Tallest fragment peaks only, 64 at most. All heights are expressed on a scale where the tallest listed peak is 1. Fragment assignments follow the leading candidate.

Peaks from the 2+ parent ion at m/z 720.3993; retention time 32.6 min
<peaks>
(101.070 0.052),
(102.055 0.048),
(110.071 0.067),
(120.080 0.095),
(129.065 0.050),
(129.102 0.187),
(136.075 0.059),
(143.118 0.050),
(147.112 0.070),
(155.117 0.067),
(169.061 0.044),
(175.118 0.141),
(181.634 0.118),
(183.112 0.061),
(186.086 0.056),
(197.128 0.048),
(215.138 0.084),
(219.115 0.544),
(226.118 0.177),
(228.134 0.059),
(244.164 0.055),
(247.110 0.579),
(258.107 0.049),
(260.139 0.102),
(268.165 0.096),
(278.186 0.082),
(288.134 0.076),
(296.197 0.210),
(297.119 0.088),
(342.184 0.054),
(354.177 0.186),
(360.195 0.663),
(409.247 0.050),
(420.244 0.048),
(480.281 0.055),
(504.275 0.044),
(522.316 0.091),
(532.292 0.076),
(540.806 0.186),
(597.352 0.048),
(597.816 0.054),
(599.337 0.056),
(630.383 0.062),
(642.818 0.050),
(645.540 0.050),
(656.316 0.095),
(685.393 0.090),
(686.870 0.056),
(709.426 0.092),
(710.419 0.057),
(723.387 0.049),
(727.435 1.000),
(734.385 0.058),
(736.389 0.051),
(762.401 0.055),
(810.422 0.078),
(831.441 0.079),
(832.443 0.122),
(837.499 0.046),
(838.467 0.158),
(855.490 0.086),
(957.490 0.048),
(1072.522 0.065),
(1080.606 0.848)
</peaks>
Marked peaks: 147.112: y1, 420.244: y4, 630.383: y6, 727.435: y7, 855.490: y8, 1080.606: y10, 540.806: y10 2+, 597.352: y11 2+, 247.110: b2, 360.195: b3, 810.422: b7, 129.102: y1-H2O, 709.426: y7-H2O, 710.419: y7-NH3, 837.499: y8-H2O, 838.467: y8-NH3, 532.292: y10-NH3 2+, 183.112: b2-CH4SO, 296.197: b3-CH4SO, 342.184: b3-H2O, 219.115: a2, 197.128: internal LT-H2O, 215.138: internal LT, 226.118: internal PQ, 354.177: internal PQQ, 409.247: internal PPLT, 480.281: internal PPLTA, 101.070: imm(Q)
Candidate sequences:
* M[Oxidation]VIPQQPPLTATK (prob. 99%)
Mods: oxidation on M1; Molecular formula: C64H110N16O19S; Calculated monoisotopic mass: 1438.7854 Da; Error: -0.9 ppm; Explained intensity: 70%; Bonds covered: 7 of 12; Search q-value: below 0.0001; Protein match: Lipoma-preferred partner homolog (Lpp, Q8BFW7); Neutral mass: 1438.784 Da

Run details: Taxonomy: Mus musculus. Recorded for this sample: material: keratinocytes; genotype: Cre-inducible TurboID-MAP3K1 transgenic. The protein sample was treated with trypsin for digestion. Instrument and fragmentation method: Orbitrap Eclipse, HCD.